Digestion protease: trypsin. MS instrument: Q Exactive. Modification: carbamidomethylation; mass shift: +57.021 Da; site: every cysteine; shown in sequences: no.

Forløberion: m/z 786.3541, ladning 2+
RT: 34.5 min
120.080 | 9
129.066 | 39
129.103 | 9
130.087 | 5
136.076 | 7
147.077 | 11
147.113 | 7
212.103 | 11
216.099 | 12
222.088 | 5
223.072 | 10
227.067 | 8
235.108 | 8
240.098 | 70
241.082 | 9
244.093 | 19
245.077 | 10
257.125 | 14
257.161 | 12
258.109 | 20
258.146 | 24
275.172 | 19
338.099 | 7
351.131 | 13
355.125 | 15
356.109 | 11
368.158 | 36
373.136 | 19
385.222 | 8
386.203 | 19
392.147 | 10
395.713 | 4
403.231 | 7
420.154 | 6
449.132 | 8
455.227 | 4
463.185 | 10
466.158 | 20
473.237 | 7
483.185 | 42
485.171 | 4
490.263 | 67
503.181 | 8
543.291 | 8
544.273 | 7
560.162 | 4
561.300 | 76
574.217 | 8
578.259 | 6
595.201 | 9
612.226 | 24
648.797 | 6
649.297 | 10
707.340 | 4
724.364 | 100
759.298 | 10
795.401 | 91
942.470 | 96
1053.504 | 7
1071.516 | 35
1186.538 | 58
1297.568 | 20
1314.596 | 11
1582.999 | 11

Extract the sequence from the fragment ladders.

Since the precursor at m/z 786.3541 has charge 2+, its neutral mass is 1570.694 Da.

y series read C-terminus first; origin at water plus a proton (19.018):
y1 147.113: +128.095 = K
y2 275.172: +128.059 = Q
y3 403.231: +128.059 = Q
y4 490.263: +87.032 = S
y5 561.300: +71.037 = A
y6 724.364: +163.064 = Y
y7 795.401: +71.037 = A
y8 942.470: +147.069 = F
y9 1071.516: +129.046 = E
y10 1186.538: +115.022 = D
y11 1314.596: +128.058 = Q
From the final y ion to the full peptide (MH+): 257.10 = a gap that fits A + W, or E + Q (order open)

So far the sequence reads <gap 257.10>QDEFAYASQQK, with masses in place of the unread parts.

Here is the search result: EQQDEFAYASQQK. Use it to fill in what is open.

257.10 = EQ (calculated 257.101)
Calculated mass 1570.690 Da; observed 1570.694 Da.

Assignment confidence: 99%
Ion assignments: imm F 120.08, y1-18 129.10, y1-17 130.09, imm Y 136.08, y1 147.11, internal SQ 216.10, internal DE-18 227.07, internal AY 235.11, b2-18 240.10, b2-17 241.08, internal QD 244.09, internal DE 245.08, internal QQ 257.13, y2-18 257.16, b2 258.11, y2-17 258.15, y2 275.17, internal QDE-18 355.13, b3-18 368.16, internal QDE 373.14, y3-18 385.22, y3-17 386.20, internal DEF 392.15, y3 403.23, internal DEFA 463.19, y4-17 473.24, b4-18 483.19, y4 490.26, y5-18 543.29, y5-17 544.27, y5 561.30, b5-18 612.23, y11-18^2+ 648.80, y6-17 707.34, y6 724.36, b6-18 759.30, y7 795.40, y8 942.47, y9-18 1053.50, y9 1071.52, y10 1186.54, y11-17 1297.57, y11 1314.60